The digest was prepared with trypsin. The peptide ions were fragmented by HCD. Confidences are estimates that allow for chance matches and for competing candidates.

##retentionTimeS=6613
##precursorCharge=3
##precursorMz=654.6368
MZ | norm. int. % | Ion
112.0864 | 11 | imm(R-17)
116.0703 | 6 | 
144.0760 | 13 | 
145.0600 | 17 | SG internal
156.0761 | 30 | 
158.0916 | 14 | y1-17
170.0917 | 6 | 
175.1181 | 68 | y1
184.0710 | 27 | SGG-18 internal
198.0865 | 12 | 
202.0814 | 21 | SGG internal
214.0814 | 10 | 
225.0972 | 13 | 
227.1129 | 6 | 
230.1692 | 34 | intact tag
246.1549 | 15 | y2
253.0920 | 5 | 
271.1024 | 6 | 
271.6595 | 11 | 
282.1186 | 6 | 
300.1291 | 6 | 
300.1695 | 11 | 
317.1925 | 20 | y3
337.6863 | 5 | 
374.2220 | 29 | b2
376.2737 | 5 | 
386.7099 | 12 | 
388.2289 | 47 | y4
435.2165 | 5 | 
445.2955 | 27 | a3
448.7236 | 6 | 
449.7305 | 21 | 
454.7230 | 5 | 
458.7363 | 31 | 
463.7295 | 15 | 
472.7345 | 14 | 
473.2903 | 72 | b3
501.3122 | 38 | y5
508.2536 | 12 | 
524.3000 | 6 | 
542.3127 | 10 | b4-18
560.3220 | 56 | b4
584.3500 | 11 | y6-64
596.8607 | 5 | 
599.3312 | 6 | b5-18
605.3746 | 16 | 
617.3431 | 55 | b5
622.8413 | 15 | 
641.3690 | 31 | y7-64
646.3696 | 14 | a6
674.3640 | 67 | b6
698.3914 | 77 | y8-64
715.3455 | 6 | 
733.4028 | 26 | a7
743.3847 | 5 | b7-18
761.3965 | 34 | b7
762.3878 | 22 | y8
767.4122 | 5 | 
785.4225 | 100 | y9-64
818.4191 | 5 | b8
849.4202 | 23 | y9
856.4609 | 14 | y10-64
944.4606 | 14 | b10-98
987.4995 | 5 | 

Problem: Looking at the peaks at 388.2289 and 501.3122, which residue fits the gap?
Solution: The match is leucine or isoleucine (L/I): gap 113.0833, residue mass 113.0841.

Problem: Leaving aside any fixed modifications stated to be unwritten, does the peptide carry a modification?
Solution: Yes, a TMT 6/10/11-plex tag on the N-terminus, phosphorylation on S9 and oxidation on M15.

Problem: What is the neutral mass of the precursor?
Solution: The value is 1960.889 Da, the product of (m/z − 1.00728) and 3.

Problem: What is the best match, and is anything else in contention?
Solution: (tmt)-SGVSGGSGS(ph)GASGGM(ox)LAAAR 99%

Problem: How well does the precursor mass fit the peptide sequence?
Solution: Theoretical m/z = 654.6365, thus error = +0.5 ppm.

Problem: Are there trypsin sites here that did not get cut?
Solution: No, none.

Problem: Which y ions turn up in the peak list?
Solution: y1, y2, y3, y4, y5, y8 and y9.